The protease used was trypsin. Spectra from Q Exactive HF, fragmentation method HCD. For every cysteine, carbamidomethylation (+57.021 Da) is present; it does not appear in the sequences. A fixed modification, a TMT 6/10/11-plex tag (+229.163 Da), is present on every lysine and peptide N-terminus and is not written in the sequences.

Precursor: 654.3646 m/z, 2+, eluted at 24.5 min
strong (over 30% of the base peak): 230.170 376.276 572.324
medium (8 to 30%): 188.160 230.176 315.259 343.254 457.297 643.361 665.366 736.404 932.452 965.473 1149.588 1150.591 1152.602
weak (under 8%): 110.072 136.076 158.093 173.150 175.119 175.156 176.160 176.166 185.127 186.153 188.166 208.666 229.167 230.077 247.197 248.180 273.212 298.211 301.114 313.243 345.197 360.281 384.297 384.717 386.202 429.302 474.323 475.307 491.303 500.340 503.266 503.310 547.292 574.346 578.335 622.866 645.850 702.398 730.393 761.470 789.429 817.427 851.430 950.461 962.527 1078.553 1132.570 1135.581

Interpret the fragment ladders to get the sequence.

Given a precursor m/z of 654.3646 and a charge of 2+, the neutral mass equals 1306.715 Da.

y ladder, read from the C-terminal end, beginning with water plus a proton (19.018):
y1 376.276: +357.258 = K(+229.16)
y2 491.303: +115.027 = D
y3 578.335: +87.032 = S
y4 665.366: +87.031 = S
y5 736.404: +71.038 = A
y6 851.430: +115.026 = D
y7 965.473: +114.043 = N
Interval from the last y ion to the full peptide (MH+): 342.25 = L/I with the terminal +229.16

b ions: N-terminus first, starting mass one proton (1.007):
b1 343.254: +342.247 = L/I with the terminal +229.16
b2 457.297: +114.043 = N
b3 572.324: +115.027 = D
b4 643.361: +71.037 = A
b5 730.393: +87.032 = S
b6 817.427: +87.034 = S
b7 932.452: +115.025 = D
Between the last b ion and the whole peptide (MH+ - H2O): 357.26 = K(+229.16)

Matched to LNDASSDK, 1306.713 Da calc. The masses do not tell L from I, so that choice is not read from the ladders.

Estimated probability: 0.99
Peak identities:
m/z 230.08: internal ND
m/z 230.17: tag ion
m/z 301.11: internal NDA
m/z 315.26: a1+
m/z 343.25: b1+
m/z 376.28: y1+
m/z 429.30: a2+
m/z 457.30: b2+
m/z 491.30: y2+
m/z 572.32: b3+
m/z 578.34: y3+
m/z 643.36: b4+
m/z 645.85: precursor-NH3++
m/z 665.37: y4+
m/z 702.40: a5+
m/z 730.39: b5+
m/z 736.40: y5+
m/z 789.43: a6+
m/z 817.43: b6+
m/z 851.43: y6+
m/z 932.45: b7+
m/z 965.47: y7+